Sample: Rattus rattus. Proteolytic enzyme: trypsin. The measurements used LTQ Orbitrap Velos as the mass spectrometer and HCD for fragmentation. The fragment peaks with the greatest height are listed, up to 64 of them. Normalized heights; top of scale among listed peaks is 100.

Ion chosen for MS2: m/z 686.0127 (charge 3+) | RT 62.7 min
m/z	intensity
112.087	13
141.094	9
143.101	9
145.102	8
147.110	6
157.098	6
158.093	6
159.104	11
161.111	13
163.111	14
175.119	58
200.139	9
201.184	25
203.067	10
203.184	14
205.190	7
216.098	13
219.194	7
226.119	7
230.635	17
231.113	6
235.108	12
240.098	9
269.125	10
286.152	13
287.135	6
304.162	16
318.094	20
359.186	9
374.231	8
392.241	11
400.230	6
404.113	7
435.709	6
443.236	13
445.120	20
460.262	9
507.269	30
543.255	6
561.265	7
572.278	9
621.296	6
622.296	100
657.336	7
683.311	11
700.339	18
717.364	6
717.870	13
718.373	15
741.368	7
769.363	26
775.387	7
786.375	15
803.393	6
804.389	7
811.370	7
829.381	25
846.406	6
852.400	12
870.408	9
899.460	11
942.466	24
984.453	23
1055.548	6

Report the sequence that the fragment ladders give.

Precursor (3+) at m/z 686.0127: neutral mass 2055.016 Da.

y ladder as read from the C-terminus, with water plus a proton (19.018) as the base:
y1 175.119: +156.101 = R
y2 304.162: +129.043 = E
y3 460.262: +156.100 = R
y5 717.364: +257.102 = tentatively A + W, or C(+57.02) + P, or E + Q, order unknown
y6 846.406: +129.042 = E
From the final y ion to the whole peptide (MH+): 1209.62 = unidentified residues

b ions in order from the N-terminus, measured from a proton (1.007):
b1 392.241: +391.234 = S with the terminal +304.21
b2 507.269: +115.028 = D
b3 622.296: +115.027 = D
b4 769.363: +147.067 = F
b5 870.408: +101.045 = T
b6 984.453: +114.045 = N

Between the cleavages of b 984.453 and y 846.406, by the precursor mass: 226.17 = tentatively L/I + L/I

What the steps support is (+304.21)-SDDFTN[gap 226.17]E[gap 257.102]RER; they leave the rest open.

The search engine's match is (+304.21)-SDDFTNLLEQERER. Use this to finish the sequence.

LL accounts for the 226.17 gap (calc. 226.168).
QE accounts for the 257.102 gap (calc. 257.101).
Its calculated mass is 2055.018 Da, and the precursor gives 2055.016.

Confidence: 0.99
Interpreted peaks: 112.087 (immonium R-NH3), 158.093 (y1-NH3), 175.119 (y1), 216.098 (int TN), 230.635 (y3++), 286.152 (y2-H2O), 287.135 (y2-NH3), 304.162 (y2), 359.186 (y5++), 392.241 (b1), 443.236 (y3-NH3), 460.262 (y3), 507.269 (b2), 543.255 (int EQER), 572.278 (y4-NH3), 622.296 (b3), 700.339 (y5-NH3), 717.364 (y5), 717.870 (y11++), 718.373 (y11++ iso1), 741.368 (a4), 769.363 (b4), 775.387 (y12++), 829.381 (y6-NH3), 846.406 (y6), 852.400 (b5-H2O), 870.408 (b5), 942.466 (y7-NH3), 984.453 (b6), 1055.548 (y8-NH3)